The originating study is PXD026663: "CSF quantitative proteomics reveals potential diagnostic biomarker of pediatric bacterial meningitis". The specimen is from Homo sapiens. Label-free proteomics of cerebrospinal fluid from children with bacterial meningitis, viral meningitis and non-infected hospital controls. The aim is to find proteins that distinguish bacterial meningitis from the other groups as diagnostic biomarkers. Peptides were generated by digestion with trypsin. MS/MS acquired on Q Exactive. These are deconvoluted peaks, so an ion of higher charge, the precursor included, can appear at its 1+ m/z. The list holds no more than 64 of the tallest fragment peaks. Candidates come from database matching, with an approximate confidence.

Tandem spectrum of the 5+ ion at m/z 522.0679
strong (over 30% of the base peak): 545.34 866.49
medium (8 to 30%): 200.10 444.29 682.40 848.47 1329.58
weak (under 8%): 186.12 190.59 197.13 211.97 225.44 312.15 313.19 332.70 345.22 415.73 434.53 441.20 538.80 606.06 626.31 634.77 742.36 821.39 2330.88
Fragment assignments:
345.22,y3
444.29,y4
545.34,y5
682.40,y6
866.49,y8
742.36,y19^3
186.12,b1
626.31,b5
1329.58,b10
821.39,b13^2
332.70,y6-H2O^2
848.47,y8-H2O
538.80,y10-NH3^2
197.13,int(PV)
200.10,int(AQ)
312.15,int(PVD)
313.19,int(LAQ)
441.20,int(PVDE)
Peptide: (+57.02)-KPVDEYKDC(+57.02)HLAQVPSHTVVAR
Reliability: 0.25
Next best: K(+57.02)PVDEYKDC(+57.02)HLAQVPSHTVVAR, probability 0.15
Observed mass: 2605.303 Da